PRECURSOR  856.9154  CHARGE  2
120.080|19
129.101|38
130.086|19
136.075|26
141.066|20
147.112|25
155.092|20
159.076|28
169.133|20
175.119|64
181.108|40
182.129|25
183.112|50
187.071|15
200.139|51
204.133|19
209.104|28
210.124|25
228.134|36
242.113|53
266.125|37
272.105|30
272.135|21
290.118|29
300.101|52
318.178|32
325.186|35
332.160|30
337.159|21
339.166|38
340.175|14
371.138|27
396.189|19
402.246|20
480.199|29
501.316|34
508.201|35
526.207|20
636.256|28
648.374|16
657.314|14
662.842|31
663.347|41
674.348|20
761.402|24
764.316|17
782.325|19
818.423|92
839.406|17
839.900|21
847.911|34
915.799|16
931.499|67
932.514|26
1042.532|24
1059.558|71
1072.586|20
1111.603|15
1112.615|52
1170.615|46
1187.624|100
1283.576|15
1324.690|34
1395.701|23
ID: EM[+57.0215]AHQQIGMEVLNR
Confidence in the match: very low, 35%
Close rivals: [+57.0215]-EMAHQQIGMEVLNR - very low, 25%; E[+57.0215]MAHQQIGMEVLNR - very low, 25%
The fragments leave the site open.
From protein: Translation initiation factor IF-3 (infC, P0A709) | Protein positions: 134-147 | Neutral mass: 1711.816 Da
Explained peaks under the best match: 1187.624 y10; 818.423 y7; 1059.558 y9; 931.499 y8; 175.119 y1; 300.101 b2-H2O; 200.139 LN-CO internal; 1170.615 y10-NH3; 663.347 y11++ isotope; 181.108 AH-CO internal; 266.125 HQ internal; 228.134 LN internal; 508.201 b4-H2O; 501.316 y4; 847.911 prec-H2O++; 1324.690 y11; 662.842 y11++; 290.118 a2; 209.104 AH internal; 636.256 b5-H2O; 371.138 b3-H2O; 761.402 y6; 1042.532 y9-NH3; 1395.701 y12; 272.135 y2-NH3; 526.207 b4; 402.246 y3; 782.325 b6; 764.316 b6-H2O

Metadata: In terms of species, the sample is from Escherichia coli. Digestion of the proteins employed trypsin. Run on Q Exactive, fragmented with HCD.